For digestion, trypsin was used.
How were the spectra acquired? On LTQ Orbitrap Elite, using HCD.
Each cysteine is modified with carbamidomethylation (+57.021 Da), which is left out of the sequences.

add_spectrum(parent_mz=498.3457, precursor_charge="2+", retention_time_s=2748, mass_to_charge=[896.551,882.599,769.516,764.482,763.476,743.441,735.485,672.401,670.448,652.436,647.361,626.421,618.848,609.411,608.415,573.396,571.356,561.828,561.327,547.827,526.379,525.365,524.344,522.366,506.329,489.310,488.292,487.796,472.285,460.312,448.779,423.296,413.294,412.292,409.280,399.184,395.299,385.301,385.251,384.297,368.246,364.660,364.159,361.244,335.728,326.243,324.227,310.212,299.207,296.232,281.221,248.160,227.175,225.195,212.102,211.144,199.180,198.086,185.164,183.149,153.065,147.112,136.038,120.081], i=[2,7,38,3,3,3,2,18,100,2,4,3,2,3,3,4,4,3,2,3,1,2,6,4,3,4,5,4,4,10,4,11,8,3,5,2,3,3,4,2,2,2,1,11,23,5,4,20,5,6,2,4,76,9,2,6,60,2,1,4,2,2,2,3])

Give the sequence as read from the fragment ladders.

Precursor neutral mass is 994.677 Da (m/z 498.3457, charge state 2+).

Starting from water plus a proton (19.018), the y series reads from the C-terminus:
y1 147.112: +128.094 = K
y2 248.160: +101.048 = T
y3 361.244: +113.084 = L/I
y4 460.312: +99.068 = V
y5 573.396: +113.084 = L/I
y6 670.448: +97.052 = P
y7 769.516: +99.068 = V
y8 882.599: +113.083 = L/I
Subtracting the last y ion from MH+: 113.09 = L/I

b series, read from the N-terminus, starting from a proton (1.007):
b2 227.175: +226.168 = tentatively L/I + L/I
b3 326.243: +99.068 = V
b4 423.296: +97.053 = P

The matched peptide reads LLVPIVITK and has a calculated mass of 994.679 Da. These steps cannot tell L from I.

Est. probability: 99%
Peak labels:
- 147.112: y1
- 183.149: int PI-28
- 199.180: a2
- 211.144: int PI
- 227.175: b2
- 248.160: y2
- 310.212: int LVP
- 326.243: b3
- 335.728: y6^2
- 361.244: y3
- 395.299: a4
- 409.280: int VPIV
- 423.296: b4
- 460.312: y4
- 524.344: int PIVIT
- 573.396: y5
- 652.436: y6-18
- 670.448: y6
- 769.516: y7
- 882.599: y8